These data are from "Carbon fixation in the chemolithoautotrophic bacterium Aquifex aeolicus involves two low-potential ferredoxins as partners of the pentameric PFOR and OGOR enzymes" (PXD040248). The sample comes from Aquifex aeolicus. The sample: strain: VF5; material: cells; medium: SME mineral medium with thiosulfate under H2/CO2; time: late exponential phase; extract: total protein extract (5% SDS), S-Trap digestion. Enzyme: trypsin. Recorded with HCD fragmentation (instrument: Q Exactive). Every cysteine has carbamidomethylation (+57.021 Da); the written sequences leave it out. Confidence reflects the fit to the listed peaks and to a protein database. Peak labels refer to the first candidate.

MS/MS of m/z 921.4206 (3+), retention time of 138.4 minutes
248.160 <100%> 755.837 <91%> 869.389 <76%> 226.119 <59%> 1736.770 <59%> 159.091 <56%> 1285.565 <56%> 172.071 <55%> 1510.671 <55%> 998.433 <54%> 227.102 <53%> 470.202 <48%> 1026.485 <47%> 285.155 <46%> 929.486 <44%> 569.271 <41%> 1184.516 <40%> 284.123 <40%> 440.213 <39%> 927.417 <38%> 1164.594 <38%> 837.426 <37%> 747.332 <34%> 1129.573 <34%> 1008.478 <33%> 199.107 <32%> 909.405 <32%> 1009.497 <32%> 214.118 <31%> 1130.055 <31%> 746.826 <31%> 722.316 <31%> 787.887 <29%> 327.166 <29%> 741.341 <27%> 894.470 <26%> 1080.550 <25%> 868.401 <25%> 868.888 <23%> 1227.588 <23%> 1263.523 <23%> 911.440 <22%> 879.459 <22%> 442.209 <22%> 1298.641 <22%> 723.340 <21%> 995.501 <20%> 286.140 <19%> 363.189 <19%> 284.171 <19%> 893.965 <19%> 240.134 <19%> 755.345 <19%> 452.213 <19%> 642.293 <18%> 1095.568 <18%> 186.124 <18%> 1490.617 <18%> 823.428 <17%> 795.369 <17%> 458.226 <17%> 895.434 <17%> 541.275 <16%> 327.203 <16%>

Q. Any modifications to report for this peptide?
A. Yes, the peptide has deamidation on N22.

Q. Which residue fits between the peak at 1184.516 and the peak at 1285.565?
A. Here the gap is 101.049, a match for threonine (T) with its residue mass of 101.048.

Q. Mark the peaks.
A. y2 = 248.160, y3 = 363.189, y6 = 722.316, y7 = 869.389, y8 = 998.433, y9 = 1184.516, y10 = 1285.565, y12 = 1510.671, y12++ = 755.837, y14 = 1736.770, y14++ = 868.888, b3 = 286.140, b5 = 458.226, b8 = 741.341, b9 = 927.417, b10 = 1026.485, y12-H2O++ = 746.826, y12-NH3++ = 747.332, b5-H2O = 440.213, b9-H2O = 909.405, b10-H2O = 1008.478, internal TP = 199.107, internal PQ = 226.119, internal PE = 227.102, internal PAD = 284.123, internal PQT = 327.166, internal PEPQ = 452.213, internal PADW = 470.202, internal PADWV = 569.271, internal PQTWE = 642.293, imm W = 159.091

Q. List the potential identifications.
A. EGVATPADWVPEPQTWEFTEEN[+0.9840]TK
Estimated confidence: 0.99

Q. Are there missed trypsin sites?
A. No, none.